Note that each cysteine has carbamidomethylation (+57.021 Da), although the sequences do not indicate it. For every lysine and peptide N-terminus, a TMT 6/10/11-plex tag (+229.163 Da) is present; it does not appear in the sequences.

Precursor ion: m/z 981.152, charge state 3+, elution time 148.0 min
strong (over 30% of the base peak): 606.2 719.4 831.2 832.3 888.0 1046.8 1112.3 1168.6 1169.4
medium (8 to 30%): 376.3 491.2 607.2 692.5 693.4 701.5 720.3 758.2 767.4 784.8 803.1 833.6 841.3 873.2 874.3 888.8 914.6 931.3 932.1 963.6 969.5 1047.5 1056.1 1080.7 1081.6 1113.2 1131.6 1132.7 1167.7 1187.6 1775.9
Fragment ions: {"376.3": "y1 +K", "491.2": "y2 +D", "606.2": "y3 +D", "719.4": "y4 +I", "832.3": "y5 +I", "1080.7": "y7 +TF", "1167.7": "y8 +S", "758.2": "b5", "873.2": "b6 +D", "767.4": "b12++", "803.1": "b13++ +A", "831.2": "b14++ +G", "888.0": "b15++ +L", "931.3": "b16++ +S", "1112.3": "b19++ +TFI", "1168.6": "b20++ +I", "1169.4": "b9-NH3", "1046.8": "b18-H2O++", "701.5": "y4-H2O or b11++", "607.2": "y3 iso1", "720.3": "y4 iso1"}
Call: VQDADDPDTSEMAGLSTFIIDDK (prob. 90%)
PTMs: only the fixed ones; Formula: C120[13C]8H203N27[15N]2O47S; Monoisotopic mass: 2940.4316 Da; Backbone bonds with an ion: 12 of 22; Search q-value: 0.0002; Source protein: Ran-binding protein 6 (PAPYR_8082, A0ABQ8UEQ8); Precursor neutral mass: 2940.434 Da; Order not fixed by the main ion series: V1-D5, P7-M12, T17-F18

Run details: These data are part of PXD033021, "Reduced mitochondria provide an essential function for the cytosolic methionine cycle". Species: Paratrimastix pyriformis. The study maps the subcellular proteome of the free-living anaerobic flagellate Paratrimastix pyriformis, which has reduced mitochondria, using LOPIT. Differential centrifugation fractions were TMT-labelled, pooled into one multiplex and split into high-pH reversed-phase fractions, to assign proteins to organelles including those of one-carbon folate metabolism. Recorded for this sample: material: cells; tmt channels: differential centrifugation subcellular fractions (LOPIT). Protease for the digest: trypsin. The instrument in this experiment was Orbitrap Fusion; ions were fragmented by CID. Expect fragment mass errors of up to 0.5 m/z.